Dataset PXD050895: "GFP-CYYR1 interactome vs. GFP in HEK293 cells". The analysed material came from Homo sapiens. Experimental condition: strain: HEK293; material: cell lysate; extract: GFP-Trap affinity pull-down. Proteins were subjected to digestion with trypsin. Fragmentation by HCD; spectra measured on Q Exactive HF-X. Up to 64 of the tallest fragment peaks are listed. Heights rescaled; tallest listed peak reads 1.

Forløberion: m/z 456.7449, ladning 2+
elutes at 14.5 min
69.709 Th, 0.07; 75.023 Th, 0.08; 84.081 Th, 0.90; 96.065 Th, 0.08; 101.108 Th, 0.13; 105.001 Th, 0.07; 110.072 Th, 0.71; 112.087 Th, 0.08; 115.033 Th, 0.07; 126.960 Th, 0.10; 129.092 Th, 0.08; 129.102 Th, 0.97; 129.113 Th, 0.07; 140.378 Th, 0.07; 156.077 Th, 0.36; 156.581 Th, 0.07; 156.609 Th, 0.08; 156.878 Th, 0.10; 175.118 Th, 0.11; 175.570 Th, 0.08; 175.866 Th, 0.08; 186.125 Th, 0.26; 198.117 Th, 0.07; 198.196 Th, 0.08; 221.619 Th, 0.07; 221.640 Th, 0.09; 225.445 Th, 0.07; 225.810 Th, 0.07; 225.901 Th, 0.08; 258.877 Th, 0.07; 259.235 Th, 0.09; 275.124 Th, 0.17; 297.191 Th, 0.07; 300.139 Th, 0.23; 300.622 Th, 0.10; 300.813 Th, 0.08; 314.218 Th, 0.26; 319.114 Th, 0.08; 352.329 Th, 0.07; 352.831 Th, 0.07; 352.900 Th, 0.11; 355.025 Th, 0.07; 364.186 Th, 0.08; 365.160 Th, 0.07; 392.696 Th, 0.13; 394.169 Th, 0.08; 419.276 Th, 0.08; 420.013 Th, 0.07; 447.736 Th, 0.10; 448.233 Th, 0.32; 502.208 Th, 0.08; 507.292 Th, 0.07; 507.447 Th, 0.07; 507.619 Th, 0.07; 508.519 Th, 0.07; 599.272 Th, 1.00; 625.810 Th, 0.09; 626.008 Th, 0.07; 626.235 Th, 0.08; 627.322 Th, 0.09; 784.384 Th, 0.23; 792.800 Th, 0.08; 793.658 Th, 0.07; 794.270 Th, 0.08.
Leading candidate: KGKPHCSR - secure
PTMs: none
Elemental formula: C37H65N15O10S
Calculated monoisotopic mass: 911.4760 Da
Share of listed intensity explained: 49%
Bond coverage: 5 of 7
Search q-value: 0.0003
Source protein: Large ribosomal subunit protein eL6 (RPL6, Q02878)
Protein positions: 39-46
Neutral mass: 911.475 Da
Peak labels: y1 at 175.118; y3 at 365.160; y5 at 599.272; y5(2+) at 300.139; y6(2+) at 364.186; y7 at 784.384; y7(2+) at 392.696; b2 at 186.125; b3 at 314.218; b3-17 at 297.191; a1 at 101.108; prec-18(2+) at 447.736; prec-17(2+) at 448.233; imm. K-17 at 84.081; imm. H at 110.072; imm. R-17 at 112.087; imm. R at 129.113